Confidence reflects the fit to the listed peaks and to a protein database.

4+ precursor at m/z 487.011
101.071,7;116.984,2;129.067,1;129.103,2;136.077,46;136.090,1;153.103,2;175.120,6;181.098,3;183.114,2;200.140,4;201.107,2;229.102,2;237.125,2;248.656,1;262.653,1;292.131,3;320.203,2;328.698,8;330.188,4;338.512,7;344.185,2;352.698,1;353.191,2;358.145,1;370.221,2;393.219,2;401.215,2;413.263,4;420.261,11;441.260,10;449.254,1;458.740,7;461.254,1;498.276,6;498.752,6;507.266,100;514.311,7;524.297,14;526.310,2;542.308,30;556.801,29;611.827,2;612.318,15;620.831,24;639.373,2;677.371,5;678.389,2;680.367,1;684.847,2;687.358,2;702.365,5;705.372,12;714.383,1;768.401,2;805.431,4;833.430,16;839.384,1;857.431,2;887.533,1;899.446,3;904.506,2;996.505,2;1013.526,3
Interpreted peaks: 175.120 is y1 +R; 401.215 is y3 +PE; 328.698 is y5++ +VR; 393.219 is y6++ +E; 458.740 is y7++ +M; 1013.526 is y8 +P; 507.266 is y8++; 338.512 is y8+++; 556.801 is y9++ +V; 620.831 is y10++ +Q; 702.365 is y11++ +Y; 370.221 is b4; 441.260 is b5 +A; 542.308 is b6 +T; 705.372 is b7 +Y; 353.191 is b7++; 833.430 is b8 +Q; 768.401 is y6-NH3; 899.446 is y7-NH3; 996.505 is y8-NH3; 498.752 is y8-NH3++; 611.827 is y10-H2O++; 612.318 is y10-NH3++; 524.297 is b6-H2O; 262.653 is b6-H2O++; 687.358 is b7-H2O; 344.185 is b7-H2O++; 413.263 is a5; 514.311 is a6; 805.431 is a8; 129.067 is internal GA; 201.107 is internal PM-CO; 229.102 is internal PM; 292.131 is internal YQ; 358.145 is internal PME; 101.071 is Imm-Q; 136.077 is Imm-Y
Best match: RVGGATYQVPMEVRPER, probability 99%
Molecular formula: C83H137N27O25S
Calculated monoisotopic mass: 1944.0000 Da
Bond coverage: 11 of 16
Residues the ladder does not order: R1-G4, V13-R14, P15-E16

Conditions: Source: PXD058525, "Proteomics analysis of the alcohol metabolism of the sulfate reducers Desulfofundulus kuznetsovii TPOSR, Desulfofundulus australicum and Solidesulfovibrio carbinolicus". The sample: material: cells; genotype: wild type; treatment: electron donor: ethanol; dose: 20 mM; medium: sulfate basal medium with cobalt and vitamin B12; time: mid-exponential phase. The enzyme used for digestion was trypsin. MS instrument: Orbitrap Exploris 480 | fragmentation: HCD.